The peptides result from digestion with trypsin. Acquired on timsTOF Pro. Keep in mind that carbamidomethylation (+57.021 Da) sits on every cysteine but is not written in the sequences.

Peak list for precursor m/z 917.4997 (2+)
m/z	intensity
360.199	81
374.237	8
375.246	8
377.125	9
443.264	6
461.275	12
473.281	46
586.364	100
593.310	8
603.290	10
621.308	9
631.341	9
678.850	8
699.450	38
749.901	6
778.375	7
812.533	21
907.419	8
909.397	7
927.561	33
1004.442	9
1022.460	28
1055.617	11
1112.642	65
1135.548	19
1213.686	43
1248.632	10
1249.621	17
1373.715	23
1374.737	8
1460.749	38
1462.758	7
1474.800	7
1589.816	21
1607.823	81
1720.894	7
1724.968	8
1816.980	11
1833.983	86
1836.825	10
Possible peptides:
1. IIFSCTGQDLILIGQR | confident, 99%
Modified residues: only the fixed ones
Chemical formula: C81H136N22O24S
Calculated monoisotopic mass: 1832.9819 Da
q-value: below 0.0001
Precursor neutral mass: 1832.985 Da
Order not shown by the fragments: G14-R16
Matched peaks:
360.20  y3
473.28  y4
586.36  y5
699.45  y6
812.53  y7
927.56  y8
1055.62  y9
1112.64  y10
1213.69  y11
1373.72  y12
1460.75  y13
1607.82  y14
1720.89  y15
374.24  b3
461.28  b4
621.31  b5
1022.46  b9
1135.55  b10
1248.63  b11
1474.80  b13
678.85  y12-NH3^2
1589.82  y14-H2O
443.26  b4-H2O
603.29  b5-H2O
1004.44  b9-H2O
593.31  a5
1833.98  prec